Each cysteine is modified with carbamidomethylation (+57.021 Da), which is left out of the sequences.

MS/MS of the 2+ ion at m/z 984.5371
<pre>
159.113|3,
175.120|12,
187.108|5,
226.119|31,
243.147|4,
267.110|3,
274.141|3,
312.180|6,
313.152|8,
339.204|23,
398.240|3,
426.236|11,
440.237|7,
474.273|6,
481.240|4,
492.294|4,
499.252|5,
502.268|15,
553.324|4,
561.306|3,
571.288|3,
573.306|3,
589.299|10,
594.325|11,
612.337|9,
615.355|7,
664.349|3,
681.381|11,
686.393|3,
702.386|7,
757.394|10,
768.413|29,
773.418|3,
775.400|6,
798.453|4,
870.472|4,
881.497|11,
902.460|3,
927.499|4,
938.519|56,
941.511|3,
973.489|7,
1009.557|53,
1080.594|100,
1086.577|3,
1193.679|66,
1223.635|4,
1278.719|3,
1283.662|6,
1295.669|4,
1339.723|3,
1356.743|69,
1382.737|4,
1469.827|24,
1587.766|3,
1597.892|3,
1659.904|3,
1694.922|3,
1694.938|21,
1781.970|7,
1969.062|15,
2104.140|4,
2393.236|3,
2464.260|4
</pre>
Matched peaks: y1 +R 175.120; y2 +H 312.180; y3 +Q 440.237; y4 +I 553.324; y6 +GA 681.381; y7 +S 768.413; y8 +I 881.497; y9 +G 938.519; y10 +A 1009.557; y11 +A 1080.594; y12 +I 1193.679; y13 +Y 1356.743; y14 +L 1469.827; y15 +Q 1597.892; y16 +P 1694.938; y17 +S 1781.970; b2 +SV 187.108; b3 +S 274.141; b5 +PQ 499.252; b6 +L 612.337; b7 +Y 775.400; y6-NH3 664.349; y13-NH3 1339.723; b5-H2O 481.240; b6-H2O 594.325; b7-H2O 757.394; b8-H2O 870.472; b9-H2O 941.511; a2 159.113; internal PQ 226.119; internal SPQ 313.152; internal PQL 339.204; internal SPQL 426.236; internal PQLY 502.268; internal PQLYI 615.355; internal PQLYIA 686.393
Putative peptide: SVSPQLYIAAGISGAIQHR
Probability: 0.99
Runners-up: none
Modifications: none; Molecular formula: C87H142N26O26; Calculated mass: 1967.0589 Da; Backbone bonds with an ion: 16 of 18; From protein: Acryloyl-CoA reductase electron transfer subunit beta (acrA, A0ABY3ZAH2); Residues: 254-272; Protein's organism: Streptomyces rimosus; Measured neutral mass: 1967.060 Da

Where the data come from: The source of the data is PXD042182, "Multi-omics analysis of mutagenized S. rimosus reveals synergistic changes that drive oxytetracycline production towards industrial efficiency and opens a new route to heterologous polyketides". Derived from Streptomyces rimosus subsp. rimosus. Sample details: material: cells. Enzyme: trypsin. Measured on Q Exactive HF. Where isotope peaks gave a fragment's charge, it was converted to its singly charged m/z.